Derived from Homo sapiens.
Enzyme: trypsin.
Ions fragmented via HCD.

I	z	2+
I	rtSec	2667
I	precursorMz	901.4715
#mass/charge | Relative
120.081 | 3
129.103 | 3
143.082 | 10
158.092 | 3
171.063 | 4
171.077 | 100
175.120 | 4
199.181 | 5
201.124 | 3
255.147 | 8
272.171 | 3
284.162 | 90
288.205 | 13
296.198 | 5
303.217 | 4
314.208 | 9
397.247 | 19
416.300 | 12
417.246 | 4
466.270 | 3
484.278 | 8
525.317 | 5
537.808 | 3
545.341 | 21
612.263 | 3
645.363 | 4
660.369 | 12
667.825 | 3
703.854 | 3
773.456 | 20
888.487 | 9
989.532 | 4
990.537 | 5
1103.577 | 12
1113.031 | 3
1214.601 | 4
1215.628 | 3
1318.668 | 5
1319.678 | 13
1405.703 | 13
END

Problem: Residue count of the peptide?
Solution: 15 residues long.

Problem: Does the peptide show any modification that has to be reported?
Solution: Yes, record acetylation on the N-terminus.

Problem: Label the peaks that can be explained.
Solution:
129.103: y1-H2O
143.082: a1
171.077: b1
201.124: int LS
284.162: b2
296.198: int LLS-H2O
303.217: y2
314.208: int LLS
397.247: b3
416.300: y3
466.270: b4-H2O
484.278: b4
545.341: y4
660.369: y5
773.456: y6
888.487: y7
989.532: y8
990.537: y8 iso1
1103.577: y9
1214.601: y10-NH3
1318.668: y11
1405.703: y12

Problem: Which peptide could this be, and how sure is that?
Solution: [Acetyl]-QLLSSQNTDLDELRK
Est. probability: 0.99
Runners-up: none